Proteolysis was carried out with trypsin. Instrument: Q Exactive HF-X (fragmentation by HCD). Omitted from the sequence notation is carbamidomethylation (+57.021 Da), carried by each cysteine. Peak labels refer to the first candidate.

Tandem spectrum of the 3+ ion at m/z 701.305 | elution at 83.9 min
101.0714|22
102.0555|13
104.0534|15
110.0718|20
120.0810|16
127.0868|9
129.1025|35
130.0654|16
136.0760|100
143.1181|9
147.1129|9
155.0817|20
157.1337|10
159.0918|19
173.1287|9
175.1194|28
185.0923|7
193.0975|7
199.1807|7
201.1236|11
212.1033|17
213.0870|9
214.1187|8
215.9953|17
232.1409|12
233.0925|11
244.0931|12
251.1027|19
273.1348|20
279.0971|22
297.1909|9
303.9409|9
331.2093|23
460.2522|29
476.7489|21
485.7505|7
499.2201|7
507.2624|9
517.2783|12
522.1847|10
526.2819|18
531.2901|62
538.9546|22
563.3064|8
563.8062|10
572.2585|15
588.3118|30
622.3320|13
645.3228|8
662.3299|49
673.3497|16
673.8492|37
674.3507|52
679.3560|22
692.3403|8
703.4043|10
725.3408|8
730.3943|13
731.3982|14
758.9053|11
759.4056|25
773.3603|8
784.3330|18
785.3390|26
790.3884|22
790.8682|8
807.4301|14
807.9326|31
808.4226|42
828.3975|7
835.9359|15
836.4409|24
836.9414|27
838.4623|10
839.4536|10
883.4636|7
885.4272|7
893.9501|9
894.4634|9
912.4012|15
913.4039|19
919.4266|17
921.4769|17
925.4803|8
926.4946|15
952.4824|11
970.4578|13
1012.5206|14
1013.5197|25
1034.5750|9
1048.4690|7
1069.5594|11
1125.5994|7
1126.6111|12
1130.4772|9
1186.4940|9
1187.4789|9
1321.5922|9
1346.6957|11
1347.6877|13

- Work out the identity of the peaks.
  Imm-Q at 101.0714 | Imm-E at 102.0555 | Imm-M at 104.0534 | Imm-Y at 136.0760 | Imm-W at 159.0918 | y1 at 175.1194 | y2 at 232.1409 | a2 at 251.1027 | b2 at 279.0971 | y3 at 331.2093 | y4 at 460.2522 | b4 at 522.1847 | y5 at 531.2901 | y6 at 662.3299 | y12^2+ at 725.3408 | y7-NH3 at 773.3603 | y7 at 790.3884 | y13^2+ at 790.8682 | y15^2+ at 912.4012 | y8 at 919.4266 | y9 at 1048.4690 | y11 at 1321.5922

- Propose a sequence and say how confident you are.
  YDNEMKSWEEQMAEVGR - 99%
Likely interfering peptide: NWRDPDQTDGPGLGYLSSHIANVER (4+, m/z 700.09): b4 at 572.2585 | y5 at 588.3118 | b6 at 784.3330 | y8 at 925.4803 | y9 at 1012.5206 | y10 at 1125.5994